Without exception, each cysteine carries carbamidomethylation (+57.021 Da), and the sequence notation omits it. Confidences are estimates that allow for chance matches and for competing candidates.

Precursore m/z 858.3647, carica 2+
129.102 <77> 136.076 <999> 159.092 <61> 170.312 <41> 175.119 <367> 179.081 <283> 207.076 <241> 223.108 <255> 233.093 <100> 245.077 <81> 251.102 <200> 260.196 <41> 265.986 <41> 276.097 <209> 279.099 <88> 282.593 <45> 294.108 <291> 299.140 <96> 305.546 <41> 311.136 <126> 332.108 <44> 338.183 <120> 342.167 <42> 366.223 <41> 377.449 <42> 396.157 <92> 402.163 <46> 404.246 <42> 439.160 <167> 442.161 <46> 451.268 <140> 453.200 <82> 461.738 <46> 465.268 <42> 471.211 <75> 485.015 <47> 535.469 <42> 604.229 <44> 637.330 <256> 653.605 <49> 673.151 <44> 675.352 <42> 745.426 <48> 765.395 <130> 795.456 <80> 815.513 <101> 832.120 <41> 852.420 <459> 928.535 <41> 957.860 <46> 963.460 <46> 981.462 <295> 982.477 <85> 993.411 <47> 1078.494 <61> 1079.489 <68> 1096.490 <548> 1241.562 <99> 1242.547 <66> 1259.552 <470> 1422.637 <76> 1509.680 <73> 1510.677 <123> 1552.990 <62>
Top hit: [Carbamyl]-YSYYDESQGEIYR (99%)
Chemical formula: C76H102N18O28 | Precursor mass error: +2.2 ppm | Matched intensity: 71% | Bond coverage: 11 of 12 | Precursor neutral mass: 1714.715 Da | Order not fixed by the main ion series: G9-E10
Fragment annotation:
ion	m/z
Y immonium	136.076
y1	175.119
a1	179.081
b1	207.076
internal SY-CO	223.108
internal SY-H2O	233.093
internal DE	245.077
internal SY	251.102
b2-H2O	276.097
internal YD	279.099
b2	294.108
internal DES	332.108
y2	338.183
internal ESQG	402.163
b3-H2O	439.160
internal YYD	442.161
y3	451.268
y5	637.330
y6	765.395
y7	852.420
y8-H2O	963.460
y8	981.462
y9	1096.490
y10	1259.552

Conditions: The origin of the sample is Homo sapiens. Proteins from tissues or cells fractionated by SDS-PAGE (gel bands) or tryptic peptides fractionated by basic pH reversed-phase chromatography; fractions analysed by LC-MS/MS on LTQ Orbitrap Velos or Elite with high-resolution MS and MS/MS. Sample details: clinical group: histologically normal; time: adult; material: monocytes; extract: basic reversed-phase peptide fractionation; method: basic reversed-phase fractionation, LTQ Orbitrap Elite; fraction: 27. Enzyme: trypsin. Fragmentation | HCD.